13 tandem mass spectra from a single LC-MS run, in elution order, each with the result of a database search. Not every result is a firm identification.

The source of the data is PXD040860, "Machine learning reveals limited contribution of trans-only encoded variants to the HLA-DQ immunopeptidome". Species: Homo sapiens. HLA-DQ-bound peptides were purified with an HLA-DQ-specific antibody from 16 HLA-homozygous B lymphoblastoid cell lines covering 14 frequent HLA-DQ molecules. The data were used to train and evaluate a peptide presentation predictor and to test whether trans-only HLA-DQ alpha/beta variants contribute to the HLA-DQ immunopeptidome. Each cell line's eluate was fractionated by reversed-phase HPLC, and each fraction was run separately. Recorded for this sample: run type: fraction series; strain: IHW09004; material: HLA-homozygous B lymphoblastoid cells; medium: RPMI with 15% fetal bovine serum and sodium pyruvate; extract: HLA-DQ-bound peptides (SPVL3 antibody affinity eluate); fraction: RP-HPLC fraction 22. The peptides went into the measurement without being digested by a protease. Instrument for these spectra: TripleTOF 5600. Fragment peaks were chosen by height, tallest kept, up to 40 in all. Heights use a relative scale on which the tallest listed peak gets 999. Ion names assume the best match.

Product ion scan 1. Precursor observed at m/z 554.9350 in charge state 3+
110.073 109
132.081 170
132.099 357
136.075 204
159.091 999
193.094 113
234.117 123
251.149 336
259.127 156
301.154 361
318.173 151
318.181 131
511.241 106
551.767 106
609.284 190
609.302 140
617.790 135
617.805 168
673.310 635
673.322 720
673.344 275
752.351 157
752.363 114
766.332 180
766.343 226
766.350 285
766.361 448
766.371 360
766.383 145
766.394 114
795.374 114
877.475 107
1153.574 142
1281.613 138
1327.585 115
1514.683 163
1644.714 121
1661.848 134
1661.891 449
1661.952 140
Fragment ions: 318.18 = y2, 251.15 = b2, 551.77 = b9 2+, 609.28 = b10 2+, 673.31 = b11 2+, 766.35 = b12 2+, 1281.61 = b11-CH4SO, 1514.68 = b12-NH3, 110.07 = imm H, 136.08 = imm Y, 159.09 = imm W
Likeliest peptide: IHM(ox)KQVGYEDQWL
Conf.: probable, 90%
Runners-up: none close

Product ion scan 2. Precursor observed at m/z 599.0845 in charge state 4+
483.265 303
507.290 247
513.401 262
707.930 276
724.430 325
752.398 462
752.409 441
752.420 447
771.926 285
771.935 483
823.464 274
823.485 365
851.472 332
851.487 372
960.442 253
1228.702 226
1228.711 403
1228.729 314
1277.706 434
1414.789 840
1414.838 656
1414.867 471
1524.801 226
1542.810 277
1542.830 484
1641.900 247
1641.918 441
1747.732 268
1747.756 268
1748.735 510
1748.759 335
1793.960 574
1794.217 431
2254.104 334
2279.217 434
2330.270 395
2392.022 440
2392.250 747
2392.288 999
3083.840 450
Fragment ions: 1228.71 = y10, 1414.79 = y11, 771.93 = y12 2+, 1641.92 = y13, 752.41 = b6, 851.47 = b7
Likeliest peptide: LQREPQVQWLEQQVAKRRT
Conf.: uncertain, 60%
Runners-up: none close

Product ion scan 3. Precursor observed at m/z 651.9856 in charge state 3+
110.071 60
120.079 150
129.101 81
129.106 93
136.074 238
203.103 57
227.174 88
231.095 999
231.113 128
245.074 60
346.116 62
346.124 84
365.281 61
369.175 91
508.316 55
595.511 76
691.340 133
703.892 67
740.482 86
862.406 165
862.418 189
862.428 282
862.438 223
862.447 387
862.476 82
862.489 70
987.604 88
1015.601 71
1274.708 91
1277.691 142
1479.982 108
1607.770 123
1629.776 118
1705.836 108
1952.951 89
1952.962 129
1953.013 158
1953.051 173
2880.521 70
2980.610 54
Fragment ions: 231.10 = y2, 346.12 = y3, 227.17 = b2, 740.48 = b6, 1015.60 = b8, 508.32 = b8 2+, 1277.69 = b10, 862.43 = b14 2+, 1705.84 = b14-H2O, 987.60 = a8, 120.08 = imm F
Likeliest peptide: ILRKTQQFFDEMADPD
Conf.: probable, 90%
Runners-up: none close

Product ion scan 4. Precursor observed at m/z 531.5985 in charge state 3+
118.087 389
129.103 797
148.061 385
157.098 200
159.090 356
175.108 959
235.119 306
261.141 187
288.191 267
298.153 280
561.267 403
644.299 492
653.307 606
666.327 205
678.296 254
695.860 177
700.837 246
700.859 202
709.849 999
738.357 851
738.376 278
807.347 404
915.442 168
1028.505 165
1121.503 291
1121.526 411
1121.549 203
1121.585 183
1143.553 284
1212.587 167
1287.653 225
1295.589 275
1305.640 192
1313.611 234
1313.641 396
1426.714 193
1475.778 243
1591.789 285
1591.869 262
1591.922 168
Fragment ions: 118.09 = y1, 175.11 = y2, 288.19 = y3, 1121.53 = b9, 561.27 = b9 2+, 653.31 = b11 2+, 709.85 = b12 2+, 738.36 = b13 2+, 157.10 = y2-H2O, 298.15 = b2-NH3, 644.30 = b11-H2O 2+, 700.84 = b12-H2O 2+, 235.12 = internal PH, 159.09 = imm W
Likeliest peptide: WKPHGAWEEPSLGV
Conf.: probable, 90%
Runners-up: none close

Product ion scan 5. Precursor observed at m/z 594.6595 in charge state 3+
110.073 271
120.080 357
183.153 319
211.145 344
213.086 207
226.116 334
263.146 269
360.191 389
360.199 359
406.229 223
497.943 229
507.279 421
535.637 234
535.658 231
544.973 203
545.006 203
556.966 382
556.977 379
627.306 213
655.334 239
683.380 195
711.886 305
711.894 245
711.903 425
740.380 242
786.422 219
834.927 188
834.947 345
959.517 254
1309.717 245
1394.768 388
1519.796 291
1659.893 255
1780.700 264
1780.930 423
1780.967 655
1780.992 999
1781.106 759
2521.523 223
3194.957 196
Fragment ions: 263.15 = y2, 360.20 = y3, 740.38 = y6, 786.42 = y13 2+, 834.95 = y14 2+, 556.97 = y14 3+, 211.15 = b2, 711.89 = b12 2+, 183.15 = a2, 683.38 = internal PDKTLQ, 110.07 = imm H, 120.08 = imm F
Likeliest peptide: LPDKTLQFVKDHPLM
Conf.: probable, 90%
Runners-up: none close

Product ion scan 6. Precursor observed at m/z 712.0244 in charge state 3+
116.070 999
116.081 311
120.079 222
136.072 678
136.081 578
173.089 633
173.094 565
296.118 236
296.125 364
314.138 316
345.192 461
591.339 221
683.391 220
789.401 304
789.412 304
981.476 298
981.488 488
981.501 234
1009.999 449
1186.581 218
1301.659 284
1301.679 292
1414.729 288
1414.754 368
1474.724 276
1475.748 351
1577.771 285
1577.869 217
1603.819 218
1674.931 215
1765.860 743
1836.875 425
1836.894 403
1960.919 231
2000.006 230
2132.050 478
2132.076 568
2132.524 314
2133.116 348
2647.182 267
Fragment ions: 116.07 = y1, 173.09 = y2, 683.39 = b6, 1301.66 = b11, 1414.73 = b12, 1577.77 = b13, 789.40 = b13 2+, 981.49 = b17 2+, 1010.00 = b18 2+, 296.13 = internal PDT-H2O, 314.14 = internal PDT, 120.08 = imm F
Likeliest peptide: VPRKSDLFQDDLYPDTAGP
Conf.: probable, 90%
Runners-up: none close

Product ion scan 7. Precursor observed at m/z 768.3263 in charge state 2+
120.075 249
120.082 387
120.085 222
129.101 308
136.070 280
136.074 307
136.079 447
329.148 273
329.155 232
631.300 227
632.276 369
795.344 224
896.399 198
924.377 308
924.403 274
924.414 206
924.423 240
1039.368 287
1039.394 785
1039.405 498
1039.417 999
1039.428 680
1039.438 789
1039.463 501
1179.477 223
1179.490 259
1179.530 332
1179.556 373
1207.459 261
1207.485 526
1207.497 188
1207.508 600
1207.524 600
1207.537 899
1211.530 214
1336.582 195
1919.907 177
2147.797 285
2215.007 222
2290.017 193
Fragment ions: 329.15 = y2, 632.28 = b5, 795.34 = b6, 924.38 = b7, 1039.42 = b8, 1207.50 = b10, 120.08 = imm F, 136.07 = imm Y
Likeliest peptide: SWRSDYEDPAFY
Conf.: probable, 90%
Runners-up: none close

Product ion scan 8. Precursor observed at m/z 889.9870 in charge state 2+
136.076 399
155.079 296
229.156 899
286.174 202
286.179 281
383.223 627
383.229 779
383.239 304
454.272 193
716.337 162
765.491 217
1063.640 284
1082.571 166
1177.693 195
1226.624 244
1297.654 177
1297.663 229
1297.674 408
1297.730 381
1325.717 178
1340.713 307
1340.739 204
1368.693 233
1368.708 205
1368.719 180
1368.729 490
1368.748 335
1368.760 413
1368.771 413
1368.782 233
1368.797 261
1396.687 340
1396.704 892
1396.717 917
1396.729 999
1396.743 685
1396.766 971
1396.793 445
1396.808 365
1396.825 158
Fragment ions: 229.16 = y2, 286.17 = y3, 383.23 = y4, 454.27 = y5, 1063.64 = y11, 1340.74 = y13, 716.34 = b6, 1082.57 = b9, 1226.62 = b11, 1325.72 = b12, 1396.73 = b13, 1368.75 = a13, 136.08 = imm Y
Likeliest peptide: VPNQYNPLRGSVAPGPL
Conf.: secure, 99%
Runners-up: none close

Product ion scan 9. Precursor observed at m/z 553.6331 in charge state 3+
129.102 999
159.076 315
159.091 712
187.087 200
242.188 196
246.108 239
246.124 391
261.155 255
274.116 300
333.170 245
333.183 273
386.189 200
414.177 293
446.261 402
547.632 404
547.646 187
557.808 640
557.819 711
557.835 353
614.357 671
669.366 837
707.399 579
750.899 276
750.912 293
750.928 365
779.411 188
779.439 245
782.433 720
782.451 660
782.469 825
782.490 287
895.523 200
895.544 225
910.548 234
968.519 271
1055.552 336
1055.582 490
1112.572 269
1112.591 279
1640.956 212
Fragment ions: 333.18 = y3, 446.26 = y4, 557.82 = y10 2+, 614.36 = y11 2+, 707.40 = y12 2+, 750.91 = y13 2+, 779.41 = y14 2+, 159.08 = b2, 246.11 = b3, 414.18 = b4-H2O, 547.63 = parent-H2O 3+, 159.09 = imm W
Likeliest peptide: TGSWIGLRNLDLKGE
Conf.: secure, 99%
Runners-up: none close

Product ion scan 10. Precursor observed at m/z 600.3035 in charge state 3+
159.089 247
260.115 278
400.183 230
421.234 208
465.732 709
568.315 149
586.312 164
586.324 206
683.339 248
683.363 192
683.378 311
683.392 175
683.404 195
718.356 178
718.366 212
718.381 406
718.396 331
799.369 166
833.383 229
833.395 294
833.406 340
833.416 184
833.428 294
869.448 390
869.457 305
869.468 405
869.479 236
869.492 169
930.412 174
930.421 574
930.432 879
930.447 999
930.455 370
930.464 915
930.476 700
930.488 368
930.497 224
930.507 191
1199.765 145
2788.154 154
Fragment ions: 718.37 = y6, 833.40 = y7, 930.46 = y8, 465.73 = y8 2+, 586.32 = b6, 683.38 = b7, 869.45 = b8, 568.32 = b6-H2O, 159.09 = imm W
Likeliest peptide: ADGKITPWPDSRDLDL
Conf.: probable, 90%
Runners-up: none close

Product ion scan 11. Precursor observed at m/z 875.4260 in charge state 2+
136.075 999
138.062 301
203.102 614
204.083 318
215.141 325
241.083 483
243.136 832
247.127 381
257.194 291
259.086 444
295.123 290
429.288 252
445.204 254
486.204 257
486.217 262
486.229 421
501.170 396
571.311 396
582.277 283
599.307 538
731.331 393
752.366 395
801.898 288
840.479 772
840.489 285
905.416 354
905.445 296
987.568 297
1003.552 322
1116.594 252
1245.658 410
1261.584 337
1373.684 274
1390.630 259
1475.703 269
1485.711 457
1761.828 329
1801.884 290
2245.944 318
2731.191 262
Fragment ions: 247.13 = y2, 243.14 = b2, 486.22 = b4, 599.31 = b5, 840.48 = b7, 987.57 = b8, 1116.59 = b9, 1245.66 = b10, 752.37 = b12 2+, 801.90 = b13 2+, 582.28 = b5-NH3, 1485.71 = b12-H2O, 215.14 = a2, 571.31 = a5
Likeliest peptide: IEENIKIFEEEEVE
Conf.: secure, 99%
Runners-up: none close

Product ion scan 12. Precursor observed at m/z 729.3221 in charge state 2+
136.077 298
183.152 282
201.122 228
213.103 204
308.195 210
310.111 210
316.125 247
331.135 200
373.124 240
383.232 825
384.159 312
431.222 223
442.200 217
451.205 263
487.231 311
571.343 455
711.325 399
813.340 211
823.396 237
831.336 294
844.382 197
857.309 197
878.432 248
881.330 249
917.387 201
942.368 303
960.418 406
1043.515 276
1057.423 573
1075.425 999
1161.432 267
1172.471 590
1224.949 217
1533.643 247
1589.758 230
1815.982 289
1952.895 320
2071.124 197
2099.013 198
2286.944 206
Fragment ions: 383.23 = y4, 331.14 = b3, 831.34 = b7, 1075.43 = b9, 1172.47 = b10, 813.34 = b7-H2O, 942.37 = b8-H2O, 1057.42 = b9-H2O
Likeliest peptide: WGSEQGWEDPPIG
Conf.: probable, 90%
Runners-up: none close

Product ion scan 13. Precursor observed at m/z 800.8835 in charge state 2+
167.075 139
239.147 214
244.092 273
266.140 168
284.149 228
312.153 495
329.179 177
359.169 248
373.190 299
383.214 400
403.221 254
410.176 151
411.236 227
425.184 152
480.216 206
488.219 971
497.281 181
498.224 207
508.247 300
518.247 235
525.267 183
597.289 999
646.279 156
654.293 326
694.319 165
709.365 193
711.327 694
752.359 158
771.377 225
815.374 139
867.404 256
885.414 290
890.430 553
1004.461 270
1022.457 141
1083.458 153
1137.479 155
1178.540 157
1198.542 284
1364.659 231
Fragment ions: 403.22 = y4, 518.25 = y5, 890.43 = y8, 1004.46 = y9, 498.22 = b5, 597.29 = b6, 711.33 = b7, 1198.54 = b11, 480.22 = b5-H2O, 373.19 = internal PFQ, 488.22 = internal PFQD, 525.27 = internal PVDVN
Likeliest peptide: ADPVDVNPFQDPSVT
Conf.: probable, 90%
Runners-up: none close